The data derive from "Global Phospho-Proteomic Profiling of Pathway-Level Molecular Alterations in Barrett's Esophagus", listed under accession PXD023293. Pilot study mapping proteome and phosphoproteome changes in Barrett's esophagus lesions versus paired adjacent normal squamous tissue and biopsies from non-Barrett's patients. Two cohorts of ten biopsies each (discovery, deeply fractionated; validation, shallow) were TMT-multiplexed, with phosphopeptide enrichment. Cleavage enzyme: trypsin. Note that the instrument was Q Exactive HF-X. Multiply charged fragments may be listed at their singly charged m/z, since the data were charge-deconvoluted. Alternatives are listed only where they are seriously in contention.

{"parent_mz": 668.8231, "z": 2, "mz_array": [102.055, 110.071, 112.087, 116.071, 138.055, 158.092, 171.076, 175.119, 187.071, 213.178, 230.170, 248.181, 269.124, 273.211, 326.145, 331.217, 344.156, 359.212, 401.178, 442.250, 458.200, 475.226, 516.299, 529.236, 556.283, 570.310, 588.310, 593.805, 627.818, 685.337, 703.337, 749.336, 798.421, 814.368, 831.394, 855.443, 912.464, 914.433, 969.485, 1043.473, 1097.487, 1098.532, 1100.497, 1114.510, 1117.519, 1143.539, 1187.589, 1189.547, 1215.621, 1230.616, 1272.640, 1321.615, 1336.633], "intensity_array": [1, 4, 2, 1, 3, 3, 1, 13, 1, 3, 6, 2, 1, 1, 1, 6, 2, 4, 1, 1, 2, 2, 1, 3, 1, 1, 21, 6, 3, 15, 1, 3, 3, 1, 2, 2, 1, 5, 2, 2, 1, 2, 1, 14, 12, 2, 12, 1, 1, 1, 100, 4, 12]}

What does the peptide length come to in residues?
10 amino acid residues.

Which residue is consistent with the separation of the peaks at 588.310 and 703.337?
Gap: 115.027 | Match: aspartate (D) | Residue mass: 115.027

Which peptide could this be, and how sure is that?
(+229.16)-EM(+15.99)QDLGGGER
Estimated confidence: 99%
Runners-up: none found

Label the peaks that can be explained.
102.055 [imm E] | 112.087 [imm R-NH3] | 158.092 [y(1)-NH3+] | 175.119 [y(1)+] | 230.170 [cleaved tag] | 331.217 [a(1)+] | 344.156 [y(3)-NH3+] | 359.212 [b(1)+] | 401.178 [y(4)-NH3+] | 442.250 [b(2)-CH4SO+] | 458.200 [y(5)-NH3+] | 475.226 [y(5)+] | 570.310 [b(3)-CH4SO+] | 588.310 [y(6)+] | 685.337 [b(4)-CH4SO+] | 703.337 [y(7)+] | 749.336 [b(4)+] | 798.421 [b(5)-CH4SO+] | 814.368 [y(8)-NH3+] | 831.394 [y(8)+] | 855.443 [b(6)-CH4SO+] | 912.464 [b(7)-CH4SO+] | 914.433 [y(9)-CH4SO+] | 969.485 [b(8)-CH4SO+] | 1098.532 [b(9)-CH4SO+] | 1336.633 [precursor+]

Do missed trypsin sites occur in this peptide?
None present.

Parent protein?
Desmoglein-1 (DSG1, Q02413), residues 641 to 650.

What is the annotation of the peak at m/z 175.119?
The ion y(1)+ accounts for m/z 175.119: the last residue (R), charge 1+.